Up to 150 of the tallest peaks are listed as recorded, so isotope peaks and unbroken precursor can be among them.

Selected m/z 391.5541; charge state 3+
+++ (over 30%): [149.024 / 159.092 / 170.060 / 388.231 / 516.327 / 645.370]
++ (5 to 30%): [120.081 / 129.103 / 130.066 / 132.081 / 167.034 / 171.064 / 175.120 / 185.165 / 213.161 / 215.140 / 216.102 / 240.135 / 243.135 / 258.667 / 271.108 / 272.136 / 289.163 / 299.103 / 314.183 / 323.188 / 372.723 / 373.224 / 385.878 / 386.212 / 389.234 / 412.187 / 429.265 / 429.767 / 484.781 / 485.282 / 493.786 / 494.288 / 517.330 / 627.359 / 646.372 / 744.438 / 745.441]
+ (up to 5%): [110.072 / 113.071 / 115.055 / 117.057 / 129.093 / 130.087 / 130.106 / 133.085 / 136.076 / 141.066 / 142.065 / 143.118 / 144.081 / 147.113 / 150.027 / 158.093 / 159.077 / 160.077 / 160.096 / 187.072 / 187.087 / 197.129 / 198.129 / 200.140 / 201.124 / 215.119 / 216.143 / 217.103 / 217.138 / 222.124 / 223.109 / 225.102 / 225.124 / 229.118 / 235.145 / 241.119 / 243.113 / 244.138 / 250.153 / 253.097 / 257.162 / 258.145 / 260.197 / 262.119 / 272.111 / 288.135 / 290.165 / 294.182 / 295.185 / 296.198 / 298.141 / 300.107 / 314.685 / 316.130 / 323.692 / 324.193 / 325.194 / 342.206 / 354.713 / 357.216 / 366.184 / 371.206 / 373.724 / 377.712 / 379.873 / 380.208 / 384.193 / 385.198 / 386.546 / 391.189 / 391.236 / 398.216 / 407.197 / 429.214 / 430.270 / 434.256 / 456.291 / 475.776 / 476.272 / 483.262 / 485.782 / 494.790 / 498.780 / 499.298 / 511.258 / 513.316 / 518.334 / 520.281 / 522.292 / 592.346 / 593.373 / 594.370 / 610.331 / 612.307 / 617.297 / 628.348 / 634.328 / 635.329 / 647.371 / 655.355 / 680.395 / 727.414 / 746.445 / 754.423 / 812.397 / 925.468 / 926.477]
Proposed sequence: WELVEKVNR
Estimated probability: 0.99
Modifications: none | Elemental formula: C53H85N15O15 | Theoretical neutral mass: 1171.6350 Da | Mass error: +4.7 ppm | Bond coverage: 8 of 8 | Neutral mass: 1171.640 Da | Residues the ladder does not order: none
Annotated peaks: y1 (175.120) | y2 (289.163) | y3 (388.231) | y4 (516.327) | y4^2 (258.667) | y5 (645.370) | y5^2 (323.188) | y6 (744.438) | y6^2 (372.723) | y7^2 (429.265) | y8^2 (493.786) | b2 (316.130) | b3 (429.214) | y1-17 (158.093) | y2-17 (272.136) | y3-17 (371.206) | y4-17 (499.298) | y4-17^2 (250.153) | y5-18 (627.359) | y5-17 (628.348) | y5-18^2 (314.183) | y6-17 (727.414) | y8-18^2 (484.781) | a2 (288.135) | prec-17^3 (385.878) | int(LV-28) (185.165) | int(VE-28) (201.124) | int(LV) (213.161) | int(EL-28) (215.140) | int(EL-18) (225.124) | int(VE) (229.118) | int(EK-18) (240.135) | int(EL) (243.135) | int(EK) (258.145) | int(ELV-18) (324.193) | int(ELV) (342.206) | int(VEK) (357.216) | immonium W (159.092) | immonium W M+1 (160.096) | int(EL-28) M+1 (216.143) | int(EL) M+1 (244.138) | y2 M+1 (290.165) | y5-18^2 M+1 (314.685) | y5^2 M+1 (323.692) | int(ELV-18) M+1 (325.194) | y6^2 M+1 (373.224) | y6^2 M+2 (373.724) | prec-17^3 M+1 (386.212) | prec-17^3 M+2 (386.546) | y3 M+1 (389.234) | y7^2 M+1 (429.767) | y7^2 M+2 (430.270) | y8-18^2 M+1 (485.282) | y8-18^2 M+2 (485.782) | y8^2 M+1 (494.288) | y8^2 M+2 (494.790) | y4 M+1 (517.330) | y4 M+2 (518.334) | y5 M+1 (646.372) | y5 M+2 (647.371) | y6 M+1 (745.441) | y6 M+2 (746.445)

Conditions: Organism(s): Homo sapiens. Digest: trypsin. The data were collected using HCD fragmentation.